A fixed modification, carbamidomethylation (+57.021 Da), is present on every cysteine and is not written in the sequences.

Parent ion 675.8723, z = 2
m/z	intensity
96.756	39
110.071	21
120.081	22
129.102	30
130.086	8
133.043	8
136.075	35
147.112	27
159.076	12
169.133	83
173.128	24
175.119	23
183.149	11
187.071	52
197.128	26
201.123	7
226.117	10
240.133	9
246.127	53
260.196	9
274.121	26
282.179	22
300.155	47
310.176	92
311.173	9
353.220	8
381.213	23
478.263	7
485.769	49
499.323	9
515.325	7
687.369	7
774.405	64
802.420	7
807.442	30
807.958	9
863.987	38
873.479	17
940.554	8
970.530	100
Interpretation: [Gln->pyro-Glu]-QVVAPVSGDAVGIR
Match probability: 99%
Theoretical neutral mass: 1349.7303 Da | Error: -0.2 ppm | Explained intensity: 38% | Bonds covered: 7 of 13 | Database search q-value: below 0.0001 | Protein match: PDZ domain-containing protein (TRIADDRAFT_64065, B3S229) | Position in protein: 95-108 | Measured neutral mass: 1349.730 Da | Residues the ladder does not order: Q1-V3, G8-D9, A10-I13
Peak assignments:
970.53 y10
310.18 b3
774.41 y8
485.77 y10^2+
175.12 y1
381.21 b4
282.18 a3
873.48 y9
353.22 a4
515.33 y5
478.26 b5
687.37 y7

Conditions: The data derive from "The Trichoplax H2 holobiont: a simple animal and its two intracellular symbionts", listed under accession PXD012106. Sample origin: Trichoplax sp. H2. The sample: material: whole animals. Proteins were cut into peptides with trypsin. Data were collected with HCD fragmentation on Q Exactive.